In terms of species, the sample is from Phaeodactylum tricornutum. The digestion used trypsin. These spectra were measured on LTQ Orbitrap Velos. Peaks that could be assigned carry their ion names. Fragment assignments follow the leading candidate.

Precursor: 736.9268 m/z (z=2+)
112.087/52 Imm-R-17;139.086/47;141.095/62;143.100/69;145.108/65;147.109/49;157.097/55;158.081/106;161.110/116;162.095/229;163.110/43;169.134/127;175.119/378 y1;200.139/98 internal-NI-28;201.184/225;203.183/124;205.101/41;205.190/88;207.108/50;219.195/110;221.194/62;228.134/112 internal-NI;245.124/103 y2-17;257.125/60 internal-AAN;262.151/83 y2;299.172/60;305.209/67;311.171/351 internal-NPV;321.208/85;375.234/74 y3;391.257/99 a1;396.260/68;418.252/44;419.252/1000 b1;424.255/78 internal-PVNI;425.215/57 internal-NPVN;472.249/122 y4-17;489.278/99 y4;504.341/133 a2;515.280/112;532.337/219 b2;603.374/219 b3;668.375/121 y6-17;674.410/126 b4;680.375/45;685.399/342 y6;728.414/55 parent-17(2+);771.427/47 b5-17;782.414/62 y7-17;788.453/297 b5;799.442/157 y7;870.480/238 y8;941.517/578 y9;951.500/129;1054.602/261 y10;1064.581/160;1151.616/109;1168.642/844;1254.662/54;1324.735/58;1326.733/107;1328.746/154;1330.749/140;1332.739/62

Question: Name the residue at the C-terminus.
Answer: Arginine, written R.

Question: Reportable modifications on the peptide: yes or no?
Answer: Yep: an iTRAQ 8-plex tag on the N-terminus.

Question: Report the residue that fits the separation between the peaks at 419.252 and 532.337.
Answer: The gap equals 113.085 and corresponds to leucine or isoleucine (L/I), which has a residue mass of 113.084.

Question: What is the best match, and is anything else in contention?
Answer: [iTRAQ8plex]-NIAANPVNISR [almost certain]

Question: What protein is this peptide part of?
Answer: Mitochondrial carrier (PTTT1_LOCUS15778, A0A8J9X3F5), residues 107 to 117.

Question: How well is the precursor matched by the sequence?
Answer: The error is -1.6 ppm relative to the theoretical m/z of 736.9280.

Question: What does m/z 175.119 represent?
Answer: The peak at m/z 175.119 is y1: the last residue (R), charge 1+.

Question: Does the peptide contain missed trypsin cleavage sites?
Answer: Count: 0.